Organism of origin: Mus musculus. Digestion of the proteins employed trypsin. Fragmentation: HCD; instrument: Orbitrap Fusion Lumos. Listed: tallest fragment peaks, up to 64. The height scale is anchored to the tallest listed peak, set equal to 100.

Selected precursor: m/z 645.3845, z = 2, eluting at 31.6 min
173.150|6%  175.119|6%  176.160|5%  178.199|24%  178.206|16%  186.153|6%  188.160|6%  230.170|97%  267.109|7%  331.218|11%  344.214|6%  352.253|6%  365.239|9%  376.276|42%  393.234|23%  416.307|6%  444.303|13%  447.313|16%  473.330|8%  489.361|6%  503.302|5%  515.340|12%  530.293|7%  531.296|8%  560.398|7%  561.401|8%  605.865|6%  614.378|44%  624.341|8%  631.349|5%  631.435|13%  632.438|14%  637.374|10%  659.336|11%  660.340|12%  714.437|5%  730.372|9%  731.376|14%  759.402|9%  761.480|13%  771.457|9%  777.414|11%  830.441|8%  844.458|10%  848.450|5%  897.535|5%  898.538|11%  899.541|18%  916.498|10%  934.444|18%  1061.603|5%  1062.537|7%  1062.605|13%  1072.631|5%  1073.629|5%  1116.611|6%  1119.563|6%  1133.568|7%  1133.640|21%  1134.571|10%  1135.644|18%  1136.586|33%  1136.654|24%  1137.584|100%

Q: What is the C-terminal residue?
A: It is lysine (K).

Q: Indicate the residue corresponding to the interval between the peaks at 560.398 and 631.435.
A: Gap 71.037: alanine (A), residue mass 71.037.

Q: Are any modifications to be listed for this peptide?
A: Yes. Present: a TMT 6/10/11-plex tag on the N-terminus and a TMT 6/10/11-plex tag on K7.

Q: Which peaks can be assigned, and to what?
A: intact tag at 230.170 | y(1) at 376.276 | b(1) at 393.234 | y(2) at 447.313 | y(4) at 631.435 | b(3) at 659.336 | b(4) at 730.372 | a(1) at 365.239 | y(3) at 560.398 | b(2) at 530.293 | y(6) at 897.535

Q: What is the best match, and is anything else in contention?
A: [TMT6plex]-YHEALAK[TMT6plex] (prob. 99%)